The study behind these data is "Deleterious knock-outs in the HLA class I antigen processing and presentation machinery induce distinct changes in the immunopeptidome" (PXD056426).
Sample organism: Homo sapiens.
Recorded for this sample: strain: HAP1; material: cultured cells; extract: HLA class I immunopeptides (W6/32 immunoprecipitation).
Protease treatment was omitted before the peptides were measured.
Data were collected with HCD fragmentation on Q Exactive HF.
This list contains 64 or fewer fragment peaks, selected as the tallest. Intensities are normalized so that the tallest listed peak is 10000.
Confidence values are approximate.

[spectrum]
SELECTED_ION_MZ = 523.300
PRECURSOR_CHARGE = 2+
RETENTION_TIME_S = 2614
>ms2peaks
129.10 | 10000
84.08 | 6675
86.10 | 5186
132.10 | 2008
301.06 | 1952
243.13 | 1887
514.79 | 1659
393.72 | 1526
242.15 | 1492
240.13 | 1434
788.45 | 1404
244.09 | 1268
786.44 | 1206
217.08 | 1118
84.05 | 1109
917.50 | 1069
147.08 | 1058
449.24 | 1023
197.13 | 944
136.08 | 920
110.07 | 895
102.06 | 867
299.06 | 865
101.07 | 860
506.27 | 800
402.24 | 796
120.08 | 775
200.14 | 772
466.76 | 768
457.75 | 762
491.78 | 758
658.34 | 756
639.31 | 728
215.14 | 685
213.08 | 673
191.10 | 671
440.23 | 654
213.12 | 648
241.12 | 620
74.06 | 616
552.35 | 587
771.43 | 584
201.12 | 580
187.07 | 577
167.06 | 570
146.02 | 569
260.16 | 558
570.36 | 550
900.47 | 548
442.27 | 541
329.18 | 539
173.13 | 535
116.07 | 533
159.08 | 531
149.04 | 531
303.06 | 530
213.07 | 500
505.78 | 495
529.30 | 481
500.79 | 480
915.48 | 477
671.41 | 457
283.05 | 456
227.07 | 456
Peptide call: KEAKLTDQL
Chance of being right: 0.98
Chemical formula: C45H80N12O16; Intensity explained: 49%
Peak assignments: 74.06 is imm. T, 84.05 is imm. E-H2O, 84.08 is imm. K-NH3, 86.10 is imm. L/I, 101.07 is imm. Q, 102.06 is imm. E, 132.10 is y1, 240.13 is b2-H2O, 241.12 is b2-NH3, 242.15 is y2-H2O, 243.13 is y2-NH3, 260.16 is y2, 329.18 is b3, 393.72 is b7²⁺, 442.27 is internal EAKL, 449.24 is b8-NH3²⁺, 457.75 is b8²⁺, 514.79 is parent-NH3²⁺, 552.35 is b5-H2O, 570.36 is b5, 671.41 is b6, 771.43 is y7-NH3, 786.44 is b7, 788.45 is y7, 900.47 is y8-NH3, 917.50 is y8